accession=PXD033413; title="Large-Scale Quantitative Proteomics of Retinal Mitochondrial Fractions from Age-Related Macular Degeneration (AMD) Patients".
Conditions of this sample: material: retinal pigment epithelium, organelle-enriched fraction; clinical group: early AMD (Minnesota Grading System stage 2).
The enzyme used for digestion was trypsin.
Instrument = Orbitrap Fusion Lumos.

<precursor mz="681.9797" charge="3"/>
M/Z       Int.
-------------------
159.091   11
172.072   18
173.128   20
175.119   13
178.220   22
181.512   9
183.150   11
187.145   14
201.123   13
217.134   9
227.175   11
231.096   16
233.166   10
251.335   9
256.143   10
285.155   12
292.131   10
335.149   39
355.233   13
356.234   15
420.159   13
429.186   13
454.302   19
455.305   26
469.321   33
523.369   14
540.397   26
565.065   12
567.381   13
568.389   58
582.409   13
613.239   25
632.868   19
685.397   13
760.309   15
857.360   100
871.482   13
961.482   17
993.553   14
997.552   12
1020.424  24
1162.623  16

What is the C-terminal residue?
Arginine, symbol R.

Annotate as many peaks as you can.
y1 +R = 175.119, y2 +C[+57.0215] = 335.149, y4 +YD = 613.239, y5 +F = 760.309, y6 +P = 857.360, y6++ = 429.186, y7 +Y = 1020.424, b2 +GN = 172.072, b3 +I = 285.155

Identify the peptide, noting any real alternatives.
GNIFLTSYQYPFYDC[+57.0215]R
Estimated confidence: high
Not ruled out: nothing close

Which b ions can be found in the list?
b2 and b3.